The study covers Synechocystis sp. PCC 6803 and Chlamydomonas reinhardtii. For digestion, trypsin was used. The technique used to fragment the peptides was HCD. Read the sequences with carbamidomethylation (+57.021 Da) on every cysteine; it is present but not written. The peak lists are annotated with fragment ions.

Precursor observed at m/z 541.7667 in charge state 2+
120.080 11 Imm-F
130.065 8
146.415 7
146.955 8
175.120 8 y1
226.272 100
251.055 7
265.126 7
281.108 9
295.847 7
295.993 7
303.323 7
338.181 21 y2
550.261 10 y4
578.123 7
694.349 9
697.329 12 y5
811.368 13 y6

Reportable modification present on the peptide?
No.

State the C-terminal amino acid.
R, that is, arginine.

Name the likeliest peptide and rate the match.
SALNFPDYR
Est. probability: 99%

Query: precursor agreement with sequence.
Calculated m/z: 541.7669; error: -0.4 ppm.

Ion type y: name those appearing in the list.
y1, y2, y4, y5 and y6.

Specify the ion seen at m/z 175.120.
Peak m/z 175.120 -> y1: the last residue (R), charge 1+.